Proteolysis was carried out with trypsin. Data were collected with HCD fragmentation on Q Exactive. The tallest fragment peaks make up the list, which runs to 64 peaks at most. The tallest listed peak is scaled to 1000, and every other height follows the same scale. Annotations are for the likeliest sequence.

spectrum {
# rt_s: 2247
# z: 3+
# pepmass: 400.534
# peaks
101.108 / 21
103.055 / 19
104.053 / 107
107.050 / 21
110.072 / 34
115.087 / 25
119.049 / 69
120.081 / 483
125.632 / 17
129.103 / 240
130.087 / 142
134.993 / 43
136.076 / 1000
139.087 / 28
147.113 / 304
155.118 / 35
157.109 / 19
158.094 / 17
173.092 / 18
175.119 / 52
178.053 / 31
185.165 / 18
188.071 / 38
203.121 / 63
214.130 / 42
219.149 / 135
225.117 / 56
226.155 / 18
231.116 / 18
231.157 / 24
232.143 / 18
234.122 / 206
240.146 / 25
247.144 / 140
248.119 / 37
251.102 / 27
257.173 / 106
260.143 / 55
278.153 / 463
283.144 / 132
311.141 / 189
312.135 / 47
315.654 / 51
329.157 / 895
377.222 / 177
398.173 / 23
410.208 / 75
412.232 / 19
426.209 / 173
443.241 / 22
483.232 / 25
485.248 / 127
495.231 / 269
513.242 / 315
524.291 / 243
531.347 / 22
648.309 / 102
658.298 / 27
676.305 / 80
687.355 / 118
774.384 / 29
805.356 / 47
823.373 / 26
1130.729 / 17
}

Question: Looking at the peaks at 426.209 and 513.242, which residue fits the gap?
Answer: The observed gap, 87.033, agrees with the residue mass of serine (S), 87.032.

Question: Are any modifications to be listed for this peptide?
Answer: No, none to report.

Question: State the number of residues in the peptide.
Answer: Residues: 10.

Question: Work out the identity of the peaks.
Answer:
147.113: y1
278.153: y2
377.222: y3
524.291: y4
687.355: y5
774.384: y6
214.130: b2
329.157: b3
426.209: b4
513.242: b5
676.305: b6
823.373: b7
129.103: y1-H2O
130.087: y1-NH3
260.143: y2-H2O
495.231: b5-H2O
248.119: b5-H2O^2
658.298: b6-H2O
805.356: b7-H2O
485.248: a5
648.309: a6
203.121: int(VM-CO)
219.149: int(FV-CO)
231.116: int(VM)
247.144: int(FV)
251.102: int(SY)
283.144: int(YF-CO)
311.141: int(YF)
398.173: int(SYF)
410.208: int(YFV)
101.108: K immonium
104.053: M immonium
120.081: F immonium
136.076: Y immonium

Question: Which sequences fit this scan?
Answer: RGDPSYFVMK [99%]

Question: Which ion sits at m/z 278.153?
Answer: The signal at m/z 278.153 corresponds to y2, namely the last 2 residues (MK), charge 1+.

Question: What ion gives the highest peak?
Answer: That's Y immonium at m/z 136.076, in other words the immonium ion of tyrosine.

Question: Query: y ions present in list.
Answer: y1, y2, y3, y4, y5 and y6.